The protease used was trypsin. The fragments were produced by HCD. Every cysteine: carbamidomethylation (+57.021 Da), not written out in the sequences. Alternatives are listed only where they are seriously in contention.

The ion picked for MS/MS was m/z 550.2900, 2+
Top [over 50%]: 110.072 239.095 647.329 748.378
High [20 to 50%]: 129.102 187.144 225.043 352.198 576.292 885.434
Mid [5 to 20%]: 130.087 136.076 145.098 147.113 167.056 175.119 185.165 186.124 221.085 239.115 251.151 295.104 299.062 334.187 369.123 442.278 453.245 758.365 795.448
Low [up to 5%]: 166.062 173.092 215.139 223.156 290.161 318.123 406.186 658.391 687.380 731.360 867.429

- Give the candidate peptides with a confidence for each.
  TIHTAGLACR [0.99]

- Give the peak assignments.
  immonium H	110.072
int(TA-CO)	145.098
int(TA)	173.092
y1	175.119
a2	187.144
b2	215.139
int(IH-CO)	223.156
int(HT)	239.115
int(IH)	251.151
y2-NH3	318.123
b3-H2O	334.187
b3	352.198
y3	406.186
b4	453.245
y5	576.292
y6	647.329
y7	748.378
y8-H2O	867.429
y8	885.434

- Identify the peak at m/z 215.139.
  The peak at m/z 215.139 belongs to b2, i.e. the first 2 residues (TI), charge 1+.

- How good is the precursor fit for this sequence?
  The calculated m/z comes out at 550.2875, for an error of +4.6 ppm.